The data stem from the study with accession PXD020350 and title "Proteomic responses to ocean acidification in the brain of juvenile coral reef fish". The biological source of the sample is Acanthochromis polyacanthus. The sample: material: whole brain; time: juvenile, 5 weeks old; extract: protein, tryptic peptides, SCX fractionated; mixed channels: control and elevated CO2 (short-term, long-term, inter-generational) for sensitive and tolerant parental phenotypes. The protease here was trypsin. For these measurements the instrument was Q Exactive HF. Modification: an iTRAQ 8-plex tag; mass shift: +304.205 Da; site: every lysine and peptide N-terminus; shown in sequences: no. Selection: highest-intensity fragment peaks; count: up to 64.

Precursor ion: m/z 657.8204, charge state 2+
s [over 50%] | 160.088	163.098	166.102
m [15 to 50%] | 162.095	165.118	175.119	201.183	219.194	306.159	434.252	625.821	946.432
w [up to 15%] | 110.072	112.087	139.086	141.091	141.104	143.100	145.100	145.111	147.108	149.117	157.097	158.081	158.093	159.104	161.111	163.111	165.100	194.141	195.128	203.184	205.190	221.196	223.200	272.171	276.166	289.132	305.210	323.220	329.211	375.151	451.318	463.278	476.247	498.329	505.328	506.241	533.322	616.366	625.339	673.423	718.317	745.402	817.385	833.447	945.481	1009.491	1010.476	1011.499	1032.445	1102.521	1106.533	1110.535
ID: EVM(+15.99)EAEMR
ID confidence: 0.99
Modified residues: oxidation on M3 | Chemical formula: C46[13C]7H91N14[15N]O19S2 | Calculated monoisotopic mass: 1313.6262 Da | Error: +0.0 ppm | Measured neutral mass: 1313.626 Da
Assigned peaks: R-NH3 immonium at 112.087; y1-NH3 at 158.093; y1 at 175.119; y2-NH3 at 289.132; intact tag at 305.210; y2 at 306.159; b1 at 434.252; a2 at 505.328; y4 at 506.241; b2 at 533.322; p-CH4SO²⁺ at 625.821; y6-CH4SO at 718.317; b4-CH4SO at 745.402; y7-CH4SO at 817.385; b6-CH4SO at 945.481; b6 at 1009.491